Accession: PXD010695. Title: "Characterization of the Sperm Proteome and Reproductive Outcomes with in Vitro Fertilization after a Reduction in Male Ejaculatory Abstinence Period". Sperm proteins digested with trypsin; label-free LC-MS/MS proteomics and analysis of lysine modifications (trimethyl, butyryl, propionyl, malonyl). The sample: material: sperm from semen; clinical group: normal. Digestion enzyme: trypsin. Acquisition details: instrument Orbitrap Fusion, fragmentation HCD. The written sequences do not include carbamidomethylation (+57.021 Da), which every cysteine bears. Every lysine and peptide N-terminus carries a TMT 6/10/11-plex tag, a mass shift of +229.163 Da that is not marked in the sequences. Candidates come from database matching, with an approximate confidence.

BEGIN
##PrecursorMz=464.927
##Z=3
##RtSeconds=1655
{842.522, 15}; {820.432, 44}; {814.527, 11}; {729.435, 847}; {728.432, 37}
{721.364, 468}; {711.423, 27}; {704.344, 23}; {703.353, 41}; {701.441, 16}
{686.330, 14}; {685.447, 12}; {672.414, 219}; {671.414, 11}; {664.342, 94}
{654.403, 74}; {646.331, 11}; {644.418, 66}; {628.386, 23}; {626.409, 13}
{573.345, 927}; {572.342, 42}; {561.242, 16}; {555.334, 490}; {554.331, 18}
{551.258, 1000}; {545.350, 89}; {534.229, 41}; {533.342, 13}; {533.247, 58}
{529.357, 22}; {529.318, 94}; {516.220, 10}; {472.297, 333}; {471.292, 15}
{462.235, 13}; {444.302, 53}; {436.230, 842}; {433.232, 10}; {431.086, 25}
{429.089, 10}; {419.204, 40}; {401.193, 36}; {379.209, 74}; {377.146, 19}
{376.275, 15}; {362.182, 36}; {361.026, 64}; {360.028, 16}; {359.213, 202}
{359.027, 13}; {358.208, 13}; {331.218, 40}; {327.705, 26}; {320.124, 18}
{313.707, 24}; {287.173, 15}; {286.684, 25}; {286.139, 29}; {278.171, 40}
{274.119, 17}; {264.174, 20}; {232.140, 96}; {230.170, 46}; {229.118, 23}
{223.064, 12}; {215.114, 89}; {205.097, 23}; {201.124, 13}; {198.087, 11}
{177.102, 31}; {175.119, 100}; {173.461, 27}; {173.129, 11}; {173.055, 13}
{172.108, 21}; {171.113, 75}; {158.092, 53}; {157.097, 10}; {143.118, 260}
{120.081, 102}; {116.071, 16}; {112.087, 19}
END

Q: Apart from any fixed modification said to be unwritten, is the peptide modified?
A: Yes. Present: deamidation on N7.

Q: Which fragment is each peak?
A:
  175.119 y_1 +R
  232.140 y_2 +G
  379.209 y_3 +F
  436.230 y_4 +G
  551.258 y_5 +N[+0.9840]
  664.342 y_6 +I
  721.364 y_7 +G
  820.432 y_8 +V
  359.213 b_1 +E
  472.297 b_2 +L
  573.345 b_3 +T
  672.414 b_4 +V
  729.435 b_5 +G
  842.522 b_6 +I
  158.092 y_1-NH3
  215.114 y_2-NH3
  362.182 y_3-NH3
  419.204 y_4-NH3
  534.229 y_5-NH3
  555.334 b_3-H2O
  654.403 b_4-H2O
  711.423 b_5-H2O
  331.218 a_1
  444.302 a_2
  545.350 a_3
  644.418 a_4
  701.441 a_5
  814.527 a_6
  143.118 internal GI-CO
  157.097 internal VG
  171.113 internal GI
  173.055 internal N[+0.9840]G
  173.129 internal TV-CO
  177.102 internal GF-CO
  201.124 internal TV
  205.097 internal GF
  229.118 internal IN[+0.9840]
  286.139 internal GIN[+0.9840]
  320.124 internal N[+0.9840]GF
  377.146 internal N[+0.9840]GFG
  112.087 R-NH3 immonium
  120.081 F immonium
  230.170 whole tag

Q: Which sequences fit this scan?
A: ELTVGIN[+0.9840]GFGR 0.99